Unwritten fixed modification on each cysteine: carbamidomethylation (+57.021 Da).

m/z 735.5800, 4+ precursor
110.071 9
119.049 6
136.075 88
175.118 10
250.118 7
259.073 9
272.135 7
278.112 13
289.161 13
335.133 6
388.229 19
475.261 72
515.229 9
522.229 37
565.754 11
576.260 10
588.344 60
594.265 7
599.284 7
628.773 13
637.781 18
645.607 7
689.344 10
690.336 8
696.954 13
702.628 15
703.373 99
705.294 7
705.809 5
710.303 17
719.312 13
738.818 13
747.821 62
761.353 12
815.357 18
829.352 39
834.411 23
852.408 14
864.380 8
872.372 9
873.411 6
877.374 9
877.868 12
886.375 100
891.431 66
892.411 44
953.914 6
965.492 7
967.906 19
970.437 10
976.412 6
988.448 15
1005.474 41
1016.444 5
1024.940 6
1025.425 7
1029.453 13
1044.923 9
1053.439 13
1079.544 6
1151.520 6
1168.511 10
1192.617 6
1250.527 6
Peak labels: b16²⁺ (886.375), y6 (703.373), immonium Y (136.075), y4 (475.261), y8 (891.431), b14²⁺ (747.821), y5 (588.344), y9 (1005.474), b15²⁺ (829.352), b4 (522.229), y7 (834.411), y3 (388.229), b17²⁺ (967.906), b12²⁺ (637.781), b13-H2O²⁺ (710.303), b19³⁺ (702.628), y9-NH3 (988.448), y2 (289.161), b13²⁺ (719.312), b14-H2O²⁺ (738.818), b9 (1029.453), b19²⁺ (1053.439), int YN (278.112), b12-H2O²⁺ (628.773), b16-NH3²⁺ (877.868), b7 (761.353), b10²⁺ (565.754), y1 (175.118), y10-NH3²⁺ (576.260), b19-NH3²⁺ (1044.923), b9²⁺ (515.229), b16-H2O²⁺ (877.374), immonium H (110.071), y2-NH3 (272.135), b11²⁺ (594.265), b17³⁺ (645.607), int YN-CO (250.118), y10-NH3 (1151.520), int GYN (335.133)
Best hit: SYRDPAAMHTGSYGYNYNGMDLSVNR (0.99)
PTMs: none | Chemical formula: C125H183N37O42S2 | Error: +5.0 ppm | Explained intensity: 81% | Backbone bonds with an ion: 19 of 25 | Organism: Homo sapiens | Measured neutral mass: 2938.291 Da | Residues whose order the peaks leave open: S1-D4, P5-A7, M8-H9

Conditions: The material is from Homo sapiens. Fragmentation was done with HCD.